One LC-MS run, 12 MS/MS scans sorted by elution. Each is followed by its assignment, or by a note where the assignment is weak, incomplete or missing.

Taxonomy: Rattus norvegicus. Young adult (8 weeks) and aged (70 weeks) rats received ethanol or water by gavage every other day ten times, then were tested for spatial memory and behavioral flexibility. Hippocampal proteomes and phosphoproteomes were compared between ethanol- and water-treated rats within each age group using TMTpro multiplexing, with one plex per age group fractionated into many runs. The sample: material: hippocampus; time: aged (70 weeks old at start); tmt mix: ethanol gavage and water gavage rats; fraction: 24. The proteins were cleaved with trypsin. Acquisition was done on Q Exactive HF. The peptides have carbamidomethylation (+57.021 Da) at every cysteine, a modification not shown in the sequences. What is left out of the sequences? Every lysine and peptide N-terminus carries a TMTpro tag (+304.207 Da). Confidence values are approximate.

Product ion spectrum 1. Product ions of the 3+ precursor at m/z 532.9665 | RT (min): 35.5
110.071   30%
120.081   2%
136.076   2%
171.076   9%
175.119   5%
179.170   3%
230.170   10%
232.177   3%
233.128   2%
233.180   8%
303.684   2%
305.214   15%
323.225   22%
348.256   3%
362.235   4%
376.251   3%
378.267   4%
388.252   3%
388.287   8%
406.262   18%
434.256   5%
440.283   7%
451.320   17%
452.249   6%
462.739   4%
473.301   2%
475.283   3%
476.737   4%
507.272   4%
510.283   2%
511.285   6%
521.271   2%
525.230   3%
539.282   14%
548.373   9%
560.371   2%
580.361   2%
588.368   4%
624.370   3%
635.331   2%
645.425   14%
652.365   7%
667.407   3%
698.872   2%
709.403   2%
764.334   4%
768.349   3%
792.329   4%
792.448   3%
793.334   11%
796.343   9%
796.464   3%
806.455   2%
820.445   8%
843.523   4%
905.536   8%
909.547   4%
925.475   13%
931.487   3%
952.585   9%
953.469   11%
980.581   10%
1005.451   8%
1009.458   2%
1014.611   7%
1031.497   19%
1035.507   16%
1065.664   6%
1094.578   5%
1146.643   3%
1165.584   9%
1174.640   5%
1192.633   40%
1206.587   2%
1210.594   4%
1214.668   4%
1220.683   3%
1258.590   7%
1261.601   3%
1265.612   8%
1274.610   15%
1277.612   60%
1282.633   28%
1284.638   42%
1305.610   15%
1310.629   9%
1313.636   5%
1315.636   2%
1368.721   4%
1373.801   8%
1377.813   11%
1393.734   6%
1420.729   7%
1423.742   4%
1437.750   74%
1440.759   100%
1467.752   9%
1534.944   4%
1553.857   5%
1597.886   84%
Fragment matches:
451.320  y1
548.373  y2
645.425  y3
1094.578  y8
406.262  b1
539.282  y8-NH3++
378.267  a1
305.214  cleaved tag
First choice: TPPGSGEPPK plus a sodium ion in place of a proton (+21.982 Da), site not determined (40%)

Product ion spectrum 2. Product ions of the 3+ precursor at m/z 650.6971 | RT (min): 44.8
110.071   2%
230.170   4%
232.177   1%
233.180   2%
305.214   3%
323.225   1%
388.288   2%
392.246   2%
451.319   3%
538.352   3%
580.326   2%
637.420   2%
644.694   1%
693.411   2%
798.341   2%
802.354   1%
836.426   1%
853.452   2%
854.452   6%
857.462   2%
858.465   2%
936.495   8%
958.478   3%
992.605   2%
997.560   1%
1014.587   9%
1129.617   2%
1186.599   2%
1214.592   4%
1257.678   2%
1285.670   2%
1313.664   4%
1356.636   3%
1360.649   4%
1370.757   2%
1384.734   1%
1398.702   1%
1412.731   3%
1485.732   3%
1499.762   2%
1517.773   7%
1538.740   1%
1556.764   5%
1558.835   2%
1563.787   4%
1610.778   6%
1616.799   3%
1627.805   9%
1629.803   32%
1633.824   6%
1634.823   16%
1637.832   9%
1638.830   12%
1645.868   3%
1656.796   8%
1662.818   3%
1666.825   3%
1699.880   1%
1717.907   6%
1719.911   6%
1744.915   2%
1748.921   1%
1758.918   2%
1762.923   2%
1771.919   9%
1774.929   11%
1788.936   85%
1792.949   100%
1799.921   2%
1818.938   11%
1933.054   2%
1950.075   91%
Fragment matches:
451.319  y1
538.352  y2
637.420  y3
992.605  y6
1129.617  y7
1257.678  y8
1370.757  y9
1558.835  y11
392.246  b1
580.326  b3
693.411  b4
958.478  b6
1214.592  b8
1313.664  b9
1412.731  b10
1499.762  b11
1186.599  a8
1285.670  a9
1384.734  a10
644.694  parent-H2O+++
1950.075  parent
305.214  cleaved tag
First choice: SSTIQDQQVVSK + a sodium ion in place of a proton (+21.982 Da) (site open) (40%)

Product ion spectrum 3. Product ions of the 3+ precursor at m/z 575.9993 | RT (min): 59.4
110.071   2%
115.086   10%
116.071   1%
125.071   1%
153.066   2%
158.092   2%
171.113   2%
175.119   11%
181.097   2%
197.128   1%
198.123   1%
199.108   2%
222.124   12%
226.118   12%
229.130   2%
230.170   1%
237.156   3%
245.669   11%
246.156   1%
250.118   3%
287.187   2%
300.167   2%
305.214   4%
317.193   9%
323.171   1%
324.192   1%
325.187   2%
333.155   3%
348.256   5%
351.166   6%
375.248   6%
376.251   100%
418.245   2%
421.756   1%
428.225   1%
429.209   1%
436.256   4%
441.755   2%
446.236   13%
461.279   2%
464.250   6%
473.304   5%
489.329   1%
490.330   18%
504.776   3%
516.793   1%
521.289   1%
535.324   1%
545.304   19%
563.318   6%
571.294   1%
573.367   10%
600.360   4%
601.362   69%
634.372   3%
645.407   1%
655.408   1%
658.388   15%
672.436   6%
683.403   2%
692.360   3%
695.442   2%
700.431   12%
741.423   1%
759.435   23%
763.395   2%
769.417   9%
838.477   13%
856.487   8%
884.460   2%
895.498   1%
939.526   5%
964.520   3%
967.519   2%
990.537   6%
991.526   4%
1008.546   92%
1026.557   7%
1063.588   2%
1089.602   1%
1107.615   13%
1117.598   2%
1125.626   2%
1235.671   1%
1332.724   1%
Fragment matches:
175.119  y1
246.156  y2
317.193  y3
446.236  y4
545.304  y5
658.388  y6
759.435  y7
856.487  y8
939.526  y9
1026.557  y10
1125.626  y11
563.318  y11++
376.251  b1
473.304  b2
601.362  b3
700.431  b4
158.092  y1-NH3
229.130  y2-NH3
300.167  y3-NH3
428.225  y4-H2O
429.209  y4-NH3
741.423  y7-H2O
838.477  y8-H2O
1008.546  y10-H2O
504.776  y10-H2O++
1107.615  y11-H2O
1235.671  y12-H2O
1332.724  y13-H2O
683.403  b4-NH3
348.256  a1
573.367  a3
672.436  a4
171.113  int. PT-CO
181.097  int. T(-h2o)P
198.123  int. PQ-CO
199.108  int. PT
226.118  int. PQ
325.187  int. PQV
305.214  cleaved tag
First choice: APQVST(-h2o)PTLVEAAR (75%) or APQVS(-h2o)TPTLVEAAR (10%)
Too few site-determining ions to place the modification firmly.

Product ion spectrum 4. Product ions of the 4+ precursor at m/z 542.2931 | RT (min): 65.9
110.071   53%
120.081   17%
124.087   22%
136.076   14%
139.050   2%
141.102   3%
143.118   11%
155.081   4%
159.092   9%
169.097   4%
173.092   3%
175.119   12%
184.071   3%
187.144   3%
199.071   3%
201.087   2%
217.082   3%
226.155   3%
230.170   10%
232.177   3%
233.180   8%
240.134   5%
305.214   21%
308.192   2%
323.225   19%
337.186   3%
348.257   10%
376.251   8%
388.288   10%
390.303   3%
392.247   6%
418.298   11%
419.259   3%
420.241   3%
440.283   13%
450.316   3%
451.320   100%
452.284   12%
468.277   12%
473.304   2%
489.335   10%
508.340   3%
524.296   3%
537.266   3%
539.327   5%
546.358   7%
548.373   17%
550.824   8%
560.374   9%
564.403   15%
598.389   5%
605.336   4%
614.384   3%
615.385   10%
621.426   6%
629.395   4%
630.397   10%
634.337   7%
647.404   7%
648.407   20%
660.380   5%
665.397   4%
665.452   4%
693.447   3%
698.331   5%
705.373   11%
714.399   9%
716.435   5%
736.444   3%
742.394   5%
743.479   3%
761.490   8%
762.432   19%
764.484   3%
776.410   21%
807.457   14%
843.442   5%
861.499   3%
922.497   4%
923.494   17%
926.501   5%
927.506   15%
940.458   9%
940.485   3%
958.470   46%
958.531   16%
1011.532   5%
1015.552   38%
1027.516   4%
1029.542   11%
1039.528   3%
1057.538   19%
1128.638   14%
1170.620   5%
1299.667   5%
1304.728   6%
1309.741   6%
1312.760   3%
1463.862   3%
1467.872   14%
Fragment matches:
451.320  y1
564.403  y2
621.426  y3
419.259  b1
605.336  b2
742.394  b3
843.442  b4
958.470  b5
1057.538  b6
1170.620  b7
1299.667  b8
940.458  b5-H2O
1039.528  b6-H2O
714.399  a3
1029.542  a6
110.071  H immonium
159.092  W immonium
305.214  cleaved tag
First choice: NWHTDVIEMN(deam)GIK (90%)

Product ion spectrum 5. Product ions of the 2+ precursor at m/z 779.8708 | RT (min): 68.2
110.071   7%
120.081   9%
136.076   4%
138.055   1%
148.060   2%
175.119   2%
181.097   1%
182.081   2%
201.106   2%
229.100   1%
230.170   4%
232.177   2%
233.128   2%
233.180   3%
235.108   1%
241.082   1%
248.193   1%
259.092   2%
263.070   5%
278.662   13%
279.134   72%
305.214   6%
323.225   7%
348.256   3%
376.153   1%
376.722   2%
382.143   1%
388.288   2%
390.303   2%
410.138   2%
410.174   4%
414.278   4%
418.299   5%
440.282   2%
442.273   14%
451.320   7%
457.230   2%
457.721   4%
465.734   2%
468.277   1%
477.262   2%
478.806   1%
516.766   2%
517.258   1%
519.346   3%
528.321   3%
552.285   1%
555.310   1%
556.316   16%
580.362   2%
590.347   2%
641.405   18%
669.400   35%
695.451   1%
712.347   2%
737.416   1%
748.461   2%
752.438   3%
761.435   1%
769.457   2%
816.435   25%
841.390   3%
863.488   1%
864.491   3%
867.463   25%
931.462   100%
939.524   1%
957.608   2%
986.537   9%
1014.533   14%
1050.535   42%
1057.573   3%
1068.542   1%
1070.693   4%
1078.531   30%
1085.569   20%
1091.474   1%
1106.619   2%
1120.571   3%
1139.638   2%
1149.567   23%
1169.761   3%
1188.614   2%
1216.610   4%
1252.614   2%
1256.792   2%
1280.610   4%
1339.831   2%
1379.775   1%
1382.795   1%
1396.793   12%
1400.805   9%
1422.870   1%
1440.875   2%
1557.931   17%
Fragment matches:
182.081  y1
279.134  y2
410.174  y3
442.273  b1
556.316  b2
669.400  b3
816.435  b4
931.462  b5
1078.531  b6
1149.567  b7
1280.610  b8
752.438  b4-CH4SO
867.463  b5-CH4SO
457.230  b5-H2O++
457.721  b5-NH3++
1014.533  b6-CH4SO
1085.569  b7-CH4SO
1216.610  b8-CH4SO
414.278  a1
528.321  a2
641.405  a3
1050.535  a6
1252.614  a8
201.106  int. MP-CO
229.100  int. MP
263.070  int. M(ox)D
376.153  int. IM(ox)D
410.138  int. M(ox)DF
110.071  H immonium
120.081  F immonium
136.076  Y immonium
305.214  cleaved tag
First choice: HNIM(ox)DFAMPY (99%)

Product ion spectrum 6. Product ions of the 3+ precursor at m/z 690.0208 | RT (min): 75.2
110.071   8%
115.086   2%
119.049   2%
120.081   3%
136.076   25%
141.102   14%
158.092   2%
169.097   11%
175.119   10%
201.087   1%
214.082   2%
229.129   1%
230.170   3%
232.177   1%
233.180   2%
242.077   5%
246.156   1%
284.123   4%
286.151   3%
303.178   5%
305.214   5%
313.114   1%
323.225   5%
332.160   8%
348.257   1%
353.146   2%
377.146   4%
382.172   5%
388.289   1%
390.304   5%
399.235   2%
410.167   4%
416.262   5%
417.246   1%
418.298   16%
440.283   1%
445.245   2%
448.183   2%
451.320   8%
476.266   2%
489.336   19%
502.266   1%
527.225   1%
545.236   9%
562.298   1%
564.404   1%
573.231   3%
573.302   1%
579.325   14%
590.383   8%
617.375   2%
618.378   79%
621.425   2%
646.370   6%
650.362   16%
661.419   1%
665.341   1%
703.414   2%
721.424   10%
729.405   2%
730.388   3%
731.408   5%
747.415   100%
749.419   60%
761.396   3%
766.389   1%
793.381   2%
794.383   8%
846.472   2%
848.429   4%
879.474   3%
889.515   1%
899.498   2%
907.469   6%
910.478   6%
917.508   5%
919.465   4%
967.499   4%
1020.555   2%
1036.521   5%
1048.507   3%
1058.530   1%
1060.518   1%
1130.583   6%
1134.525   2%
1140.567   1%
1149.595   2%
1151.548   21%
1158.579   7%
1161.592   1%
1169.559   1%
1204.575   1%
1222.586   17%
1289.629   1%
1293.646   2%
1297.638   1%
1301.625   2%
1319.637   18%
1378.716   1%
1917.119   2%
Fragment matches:
175.119  y1
246.156  y2
303.178  y3
416.262  y4
579.325  y5
650.362  y6
747.415  y7
910.478  y8
967.499  y9
1036.521  y10
1151.548  y11
1222.586  y12
1319.637  y13
418.298  b1
489.336  b2
618.378  b3
749.419  b4
846.472  b5
917.508  b6
1158.579  b9
158.092  y1-NH3
229.129  y2-NH3
286.151  y3-NH3
399.235  y4-NH3
562.298  y5-NH3
730.388  y7-NH3
1134.525  y11-NH3
1204.575  y12-H2O
1301.625  y13-H2O
731.408  b4-H2O
899.498  b6-H2O
1140.567  b9-H2O
390.304  a1
590.383  a3
721.424  a4
889.515  a6
1130.583  a9
141.102  int. PA-CO
169.097  int. PA
201.087  int. AE
242.077  int. DS(-h2o)G
284.123  int. PAD
313.114  int. ADS(-h2o)G
332.160  int. YPA
353.146  int. PADS(-h2o)
410.167  int. PADS(-h2o)G
445.245  int. PAYL
502.266  int. PAYLG
573.231  int. PADS(-h2o)GY
573.302  int. PAYLGA
136.076  Y immonium
305.214  cleaved tag
First choice: LAEMPADS(-h2o)GYPAYLGAR (80%) or LAEMPAD(-h2o)SGYPAYLGAR (10%)
Too few site-determining ions to place the modification firmly.

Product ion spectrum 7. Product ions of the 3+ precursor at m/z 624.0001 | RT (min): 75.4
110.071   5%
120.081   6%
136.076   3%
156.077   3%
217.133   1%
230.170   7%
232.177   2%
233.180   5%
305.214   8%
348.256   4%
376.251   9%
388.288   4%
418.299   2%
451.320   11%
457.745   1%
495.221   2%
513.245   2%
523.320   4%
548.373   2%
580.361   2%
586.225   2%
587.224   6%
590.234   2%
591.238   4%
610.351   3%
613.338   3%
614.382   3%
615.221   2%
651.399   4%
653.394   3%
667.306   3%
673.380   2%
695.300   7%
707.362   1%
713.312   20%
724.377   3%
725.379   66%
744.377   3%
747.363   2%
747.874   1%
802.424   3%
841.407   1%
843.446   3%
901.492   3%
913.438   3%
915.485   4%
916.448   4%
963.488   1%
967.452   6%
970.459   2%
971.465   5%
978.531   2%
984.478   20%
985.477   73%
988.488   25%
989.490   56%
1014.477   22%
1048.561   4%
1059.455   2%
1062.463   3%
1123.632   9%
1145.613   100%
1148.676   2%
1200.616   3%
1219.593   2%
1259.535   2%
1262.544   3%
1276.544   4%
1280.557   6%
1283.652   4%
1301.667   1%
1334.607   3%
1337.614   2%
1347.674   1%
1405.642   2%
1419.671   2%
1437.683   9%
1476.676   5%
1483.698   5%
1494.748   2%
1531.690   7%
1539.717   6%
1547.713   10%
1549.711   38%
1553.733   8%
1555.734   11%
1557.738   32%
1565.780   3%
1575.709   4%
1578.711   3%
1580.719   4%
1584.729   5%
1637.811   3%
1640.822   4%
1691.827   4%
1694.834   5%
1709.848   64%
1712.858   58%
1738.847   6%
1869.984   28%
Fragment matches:
451.320  y1
580.361  y2
651.399  y3
802.424  y4
901.492  y5
1048.561  y6
1145.613  y7
1347.674  y9
1494.748  y10
747.874  y10++
376.251  b1
523.320  b2
610.351  b3
725.379  b4
1219.593  b8
1419.671  b10
707.362  b4-H2O
348.256  a1
1869.984  parent
495.221  int. PFVE(na)
695.300  int. PFVE(na)AE
120.081  F immonium
305.214  cleaved tag
First choice: AFSDPFVEAEK plus a sodium ion in place of a proton (+21.982 Da), site not determined (90%)

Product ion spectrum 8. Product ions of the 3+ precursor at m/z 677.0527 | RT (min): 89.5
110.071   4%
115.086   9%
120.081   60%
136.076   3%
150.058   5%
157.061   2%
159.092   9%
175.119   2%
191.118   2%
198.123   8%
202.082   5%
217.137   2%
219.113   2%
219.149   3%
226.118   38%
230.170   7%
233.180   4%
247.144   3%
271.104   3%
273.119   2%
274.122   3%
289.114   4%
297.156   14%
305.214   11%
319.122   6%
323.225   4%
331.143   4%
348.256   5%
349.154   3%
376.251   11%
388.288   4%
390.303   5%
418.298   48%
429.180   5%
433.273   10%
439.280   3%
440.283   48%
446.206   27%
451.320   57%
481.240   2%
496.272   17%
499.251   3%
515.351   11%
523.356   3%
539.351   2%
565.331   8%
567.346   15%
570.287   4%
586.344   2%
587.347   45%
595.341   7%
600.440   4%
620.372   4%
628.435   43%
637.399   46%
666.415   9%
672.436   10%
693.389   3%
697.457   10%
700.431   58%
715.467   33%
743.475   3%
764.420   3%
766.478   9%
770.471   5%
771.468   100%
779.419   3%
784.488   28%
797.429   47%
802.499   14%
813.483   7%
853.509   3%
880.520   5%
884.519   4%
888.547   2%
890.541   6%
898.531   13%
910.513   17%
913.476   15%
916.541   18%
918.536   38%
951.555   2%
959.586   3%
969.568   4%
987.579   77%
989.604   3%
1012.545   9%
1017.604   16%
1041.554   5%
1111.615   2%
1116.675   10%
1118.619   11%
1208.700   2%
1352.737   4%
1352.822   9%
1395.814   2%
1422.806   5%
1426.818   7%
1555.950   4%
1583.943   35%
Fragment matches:
451.320  y1
637.399  y2
797.429  y3
910.513  y4
1041.554  y5
418.298  b1
515.351  b2
628.435  b3
715.467  b4
802.499  b5
916.541  b6
987.579  b7
1118.619  b8
620.372  y2-NH3
779.419  y3-H2O
697.457  b4-H2O
784.488  b5-H2O
898.531  b6-H2O
969.568  b7-H2O
390.303  a1
600.440  a3
888.547  a6
959.586  a7
271.104  int. SSN-H2O
273.119  int. SNA
289.114  int. SSN
499.251  int. PLSSN
570.287  int. PLSSNA
159.092  W immonium
305.214  cleaved tag
First choice: LPLSSNAMLCWK isolated at M+1 (90%)

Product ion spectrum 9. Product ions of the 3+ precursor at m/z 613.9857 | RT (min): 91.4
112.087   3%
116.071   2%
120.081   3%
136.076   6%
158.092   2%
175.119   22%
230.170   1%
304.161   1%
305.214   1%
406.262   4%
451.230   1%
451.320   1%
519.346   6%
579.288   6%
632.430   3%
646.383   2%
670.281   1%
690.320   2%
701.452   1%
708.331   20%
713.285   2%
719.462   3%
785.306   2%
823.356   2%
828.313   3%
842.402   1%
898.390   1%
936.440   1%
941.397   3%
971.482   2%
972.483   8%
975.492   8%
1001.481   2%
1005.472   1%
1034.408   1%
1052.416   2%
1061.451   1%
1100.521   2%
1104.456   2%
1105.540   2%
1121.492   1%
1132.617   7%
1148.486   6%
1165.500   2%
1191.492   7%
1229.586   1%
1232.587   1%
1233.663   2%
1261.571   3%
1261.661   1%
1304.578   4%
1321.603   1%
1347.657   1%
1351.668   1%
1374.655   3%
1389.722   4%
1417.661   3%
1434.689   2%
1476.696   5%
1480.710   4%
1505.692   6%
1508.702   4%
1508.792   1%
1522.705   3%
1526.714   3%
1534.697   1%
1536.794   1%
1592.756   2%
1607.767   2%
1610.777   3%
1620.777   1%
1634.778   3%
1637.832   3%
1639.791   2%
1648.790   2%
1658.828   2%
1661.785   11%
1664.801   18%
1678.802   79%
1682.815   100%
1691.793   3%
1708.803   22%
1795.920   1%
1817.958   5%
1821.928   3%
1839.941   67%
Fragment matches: nothing assigned
First choice: unknown

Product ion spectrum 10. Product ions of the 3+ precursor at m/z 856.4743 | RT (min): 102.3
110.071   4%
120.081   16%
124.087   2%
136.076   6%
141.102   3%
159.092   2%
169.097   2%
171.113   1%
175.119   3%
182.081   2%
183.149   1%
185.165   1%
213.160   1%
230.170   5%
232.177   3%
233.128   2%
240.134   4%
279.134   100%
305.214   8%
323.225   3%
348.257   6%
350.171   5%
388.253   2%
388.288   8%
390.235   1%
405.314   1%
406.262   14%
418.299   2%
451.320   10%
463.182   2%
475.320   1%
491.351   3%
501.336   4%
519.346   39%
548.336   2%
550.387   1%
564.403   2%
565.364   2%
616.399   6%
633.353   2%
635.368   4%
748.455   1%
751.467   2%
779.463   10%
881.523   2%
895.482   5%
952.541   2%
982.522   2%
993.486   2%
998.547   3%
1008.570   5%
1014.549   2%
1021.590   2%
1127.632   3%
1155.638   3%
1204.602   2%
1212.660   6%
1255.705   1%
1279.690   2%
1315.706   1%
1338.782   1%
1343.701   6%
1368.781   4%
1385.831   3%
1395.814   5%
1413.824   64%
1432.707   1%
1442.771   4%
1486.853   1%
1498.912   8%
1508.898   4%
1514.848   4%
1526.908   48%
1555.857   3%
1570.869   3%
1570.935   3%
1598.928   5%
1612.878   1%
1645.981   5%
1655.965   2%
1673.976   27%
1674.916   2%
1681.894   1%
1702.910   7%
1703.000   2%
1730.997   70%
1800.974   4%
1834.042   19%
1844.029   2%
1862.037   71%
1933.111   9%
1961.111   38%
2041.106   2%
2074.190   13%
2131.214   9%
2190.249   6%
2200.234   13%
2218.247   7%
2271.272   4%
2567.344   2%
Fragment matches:
182.081  y1
279.134  y2
350.171  y3
406.262  b1
519.346  b2
616.399  b3
779.463  b4
1413.824  b7
1526.908  b8
1673.976  b9
1730.997  b10
1862.037  b11
1961.111  b12
2074.190  b13
2131.214  b14
2218.247  b15
501.336  b2-H2O
1395.814  b7-H2O
1508.898  b8-H2O
1655.965  b9-H2O
1844.029  b11-H2O
2200.234  b15-H2O
2271.272  b16-H2O
491.351  a2
751.467  a4
1385.831  a7
1498.912  a8
1645.981  a9
1703.000  a10
1834.042  a11
1933.111  a12
2190.249  a15
141.102  int. AP-CO
169.097  int. AP
171.113  int. LG
185.165  int. VL-CO
213.160  int. VL
463.182  int. PYSD
548.336  int. DK
635.368  int. SDK
748.455  int. SDKL
895.482  int. PYSDK
1008.570  int. PYSDKL
120.081  F immonium
136.076  Y immonium
305.214  cleaved tag
First choice: TIPYSDKLFGMVLGSAPY (98%)

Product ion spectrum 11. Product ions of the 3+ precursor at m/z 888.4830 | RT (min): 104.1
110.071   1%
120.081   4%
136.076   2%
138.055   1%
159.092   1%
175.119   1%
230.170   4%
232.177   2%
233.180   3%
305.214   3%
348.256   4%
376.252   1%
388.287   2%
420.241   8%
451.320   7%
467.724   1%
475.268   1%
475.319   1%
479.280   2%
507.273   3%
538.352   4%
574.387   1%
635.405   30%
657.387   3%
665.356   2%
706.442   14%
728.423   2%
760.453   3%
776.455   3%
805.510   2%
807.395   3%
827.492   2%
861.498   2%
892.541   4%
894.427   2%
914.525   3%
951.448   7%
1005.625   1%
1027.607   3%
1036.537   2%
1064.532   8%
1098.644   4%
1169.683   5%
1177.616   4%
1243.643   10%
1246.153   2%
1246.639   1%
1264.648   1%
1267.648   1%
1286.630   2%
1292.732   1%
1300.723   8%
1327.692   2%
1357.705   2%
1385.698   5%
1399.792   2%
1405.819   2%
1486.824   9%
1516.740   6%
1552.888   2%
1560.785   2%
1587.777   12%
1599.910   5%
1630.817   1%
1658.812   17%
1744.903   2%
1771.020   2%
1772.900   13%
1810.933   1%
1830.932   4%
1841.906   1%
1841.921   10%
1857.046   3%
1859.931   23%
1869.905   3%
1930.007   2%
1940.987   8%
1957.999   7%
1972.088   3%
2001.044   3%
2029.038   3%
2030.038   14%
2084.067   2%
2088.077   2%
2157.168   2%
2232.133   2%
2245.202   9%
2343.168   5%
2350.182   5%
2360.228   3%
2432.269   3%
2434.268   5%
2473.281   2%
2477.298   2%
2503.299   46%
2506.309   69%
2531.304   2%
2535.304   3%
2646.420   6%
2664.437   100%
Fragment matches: nothing assigned
First choice: unidentified

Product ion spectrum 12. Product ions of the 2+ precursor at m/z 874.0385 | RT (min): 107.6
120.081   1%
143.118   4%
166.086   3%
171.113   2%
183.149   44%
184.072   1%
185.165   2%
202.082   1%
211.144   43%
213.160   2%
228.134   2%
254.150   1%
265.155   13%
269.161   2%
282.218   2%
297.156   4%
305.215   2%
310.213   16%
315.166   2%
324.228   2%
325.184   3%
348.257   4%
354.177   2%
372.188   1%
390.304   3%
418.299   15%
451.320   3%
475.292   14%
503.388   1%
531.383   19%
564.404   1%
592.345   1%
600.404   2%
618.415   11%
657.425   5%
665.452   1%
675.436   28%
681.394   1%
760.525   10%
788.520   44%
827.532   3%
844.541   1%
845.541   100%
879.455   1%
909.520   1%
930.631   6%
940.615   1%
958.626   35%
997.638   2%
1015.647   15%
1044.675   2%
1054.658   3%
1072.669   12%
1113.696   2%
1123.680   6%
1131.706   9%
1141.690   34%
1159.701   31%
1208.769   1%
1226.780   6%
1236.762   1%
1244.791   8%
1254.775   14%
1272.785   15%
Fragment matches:
166.086  y1
265.155  y2
475.292  y4
418.299  b1
531.383  b2
618.415  b3
675.436  b4
788.520  b5
845.541  b6
958.626  b7
1015.647  b8
1072.669  b9
1159.701  b10
1272.785  b11
600.404  b3-H2O
657.425  b4-H2O
827.532  b6-H2O
940.615  b7-H2O
997.638  b8-H2O
1054.658  b9-H2O
1141.690  b10-H2O
1254.775  b11-H2O
390.304  a1
503.388  a2
760.525  a5
930.631  a7
1044.675  a9
1131.706  a10
1244.791  a11
143.118  int. GI-CO
171.113  int. GI
183.149  int. LP-CO
184.072  int. GGS-H2O
185.165  int. IV-CO
202.082  int. GGS
211.144  int. LP
213.160  int. IV
228.134  int. GIG
310.213  int. PIV
315.166  int. SGIG
324.228  int. LPI
120.081  F immonium
305.215  cleaved tag
First choice: LISGIGIGGSLPIVF (99%)